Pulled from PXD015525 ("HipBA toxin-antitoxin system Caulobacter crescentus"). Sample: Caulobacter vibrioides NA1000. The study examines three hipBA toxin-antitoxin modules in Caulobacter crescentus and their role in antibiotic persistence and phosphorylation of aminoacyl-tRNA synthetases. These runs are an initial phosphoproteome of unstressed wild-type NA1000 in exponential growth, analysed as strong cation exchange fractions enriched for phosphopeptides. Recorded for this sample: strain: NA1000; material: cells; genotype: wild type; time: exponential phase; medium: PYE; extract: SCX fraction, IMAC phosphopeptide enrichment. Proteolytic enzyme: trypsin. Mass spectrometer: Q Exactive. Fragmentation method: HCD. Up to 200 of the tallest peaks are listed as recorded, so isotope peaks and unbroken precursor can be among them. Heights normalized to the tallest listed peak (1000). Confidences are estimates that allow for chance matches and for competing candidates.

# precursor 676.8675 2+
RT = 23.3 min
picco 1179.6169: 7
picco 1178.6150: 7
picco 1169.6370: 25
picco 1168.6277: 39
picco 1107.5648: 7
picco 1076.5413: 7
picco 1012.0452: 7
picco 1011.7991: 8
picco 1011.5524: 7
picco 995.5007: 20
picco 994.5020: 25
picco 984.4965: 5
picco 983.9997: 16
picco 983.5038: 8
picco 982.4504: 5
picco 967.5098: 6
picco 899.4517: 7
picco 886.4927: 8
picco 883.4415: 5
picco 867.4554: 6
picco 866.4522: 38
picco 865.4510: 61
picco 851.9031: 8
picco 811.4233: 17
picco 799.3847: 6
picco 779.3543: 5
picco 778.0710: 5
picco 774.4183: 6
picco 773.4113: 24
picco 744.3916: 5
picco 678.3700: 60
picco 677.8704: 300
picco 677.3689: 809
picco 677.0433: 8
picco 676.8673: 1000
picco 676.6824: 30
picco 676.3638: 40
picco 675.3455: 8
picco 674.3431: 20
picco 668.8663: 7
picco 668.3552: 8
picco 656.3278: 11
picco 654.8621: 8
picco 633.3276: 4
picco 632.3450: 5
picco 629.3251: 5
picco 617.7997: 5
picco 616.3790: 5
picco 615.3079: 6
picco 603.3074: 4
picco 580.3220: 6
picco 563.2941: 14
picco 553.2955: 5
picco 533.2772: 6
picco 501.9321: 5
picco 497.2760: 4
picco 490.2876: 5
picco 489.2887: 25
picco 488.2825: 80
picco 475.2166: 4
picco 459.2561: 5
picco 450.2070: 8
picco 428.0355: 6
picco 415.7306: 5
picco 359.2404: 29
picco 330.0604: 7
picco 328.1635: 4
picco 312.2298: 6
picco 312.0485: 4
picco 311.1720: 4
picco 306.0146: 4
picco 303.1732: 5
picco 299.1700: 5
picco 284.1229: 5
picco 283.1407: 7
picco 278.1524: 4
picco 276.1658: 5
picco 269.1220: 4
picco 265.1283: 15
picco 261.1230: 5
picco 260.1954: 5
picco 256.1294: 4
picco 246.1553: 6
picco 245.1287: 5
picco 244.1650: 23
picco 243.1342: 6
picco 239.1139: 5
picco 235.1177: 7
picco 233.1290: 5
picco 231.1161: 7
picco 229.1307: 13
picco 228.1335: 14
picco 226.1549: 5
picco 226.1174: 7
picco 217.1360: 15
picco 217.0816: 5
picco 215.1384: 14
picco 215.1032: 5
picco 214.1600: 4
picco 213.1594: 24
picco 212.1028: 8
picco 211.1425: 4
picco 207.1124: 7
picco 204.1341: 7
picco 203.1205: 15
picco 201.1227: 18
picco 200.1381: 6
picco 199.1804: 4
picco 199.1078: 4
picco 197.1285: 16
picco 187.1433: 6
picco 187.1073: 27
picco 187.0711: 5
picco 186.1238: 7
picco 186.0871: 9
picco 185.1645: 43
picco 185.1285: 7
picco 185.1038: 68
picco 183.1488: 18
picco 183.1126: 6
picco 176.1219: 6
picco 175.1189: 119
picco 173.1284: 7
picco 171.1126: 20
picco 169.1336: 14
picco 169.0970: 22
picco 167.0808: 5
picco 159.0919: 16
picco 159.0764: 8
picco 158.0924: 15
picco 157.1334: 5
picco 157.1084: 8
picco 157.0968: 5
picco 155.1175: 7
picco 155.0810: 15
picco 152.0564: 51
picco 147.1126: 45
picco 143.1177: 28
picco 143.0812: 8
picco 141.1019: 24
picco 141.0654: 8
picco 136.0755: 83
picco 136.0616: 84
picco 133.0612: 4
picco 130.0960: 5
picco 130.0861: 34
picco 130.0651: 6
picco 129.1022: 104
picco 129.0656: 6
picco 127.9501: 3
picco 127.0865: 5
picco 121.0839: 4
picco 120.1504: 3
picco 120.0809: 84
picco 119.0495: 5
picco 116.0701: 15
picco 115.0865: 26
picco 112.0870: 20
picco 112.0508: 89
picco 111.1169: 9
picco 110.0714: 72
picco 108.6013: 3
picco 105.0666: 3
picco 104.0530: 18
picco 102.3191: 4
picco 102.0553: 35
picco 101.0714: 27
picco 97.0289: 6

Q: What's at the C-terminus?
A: R, arginine.

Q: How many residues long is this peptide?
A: It has 12 residues.

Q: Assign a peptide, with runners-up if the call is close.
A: [Formyl]-RPANLVADEIAR (confidence 0.85)

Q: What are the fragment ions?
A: 102.0553 = imm. E | 112.0870 = imm. R-17 | 157.1084 = a1 | 158.0924 = y1-17 | 175.1189 = y1 | 176.1219 = y1+i | 185.1038 = b1 | 229.1307 = y2-17 | 246.1553 = y2 | 265.1283 = b2-17 | 283.1407 = int. PAN | 299.1700 = int. ANL | 359.2404 = y3 | 450.2070 = b4-17 | 488.2825 = y4 | 489.2887 = y4+i | 490.2876 = y4+2i | 563.2941 = b5-17 | 580.3220 = b5 | 603.3074 = y5 | 656.3278 = y6-18 | 668.3552 = precursor-17^2 | 674.3431 = y6 | 675.3455 = y6+i | 676.8673 = precursor^2 | 677.3689 = precursor^2+i | 677.8704 = precursor^2+2i | 678.3700 = precursor^2+3i | 773.4113 = y7 | 774.4183 = y7+i | 865.4510 = b8 | 866.4522 = b8+i | 867.4554 = b8+2i | 886.4927 = y8 | 983.5038 = y9-17 | 994.5020 = b9 | 995.5007 = b9+i | 1107.5648 = b10 | 1168.6277 = y11 | 1169.6370 = y11+i | 1178.6150 = b11 | 1179.6169 = b11+i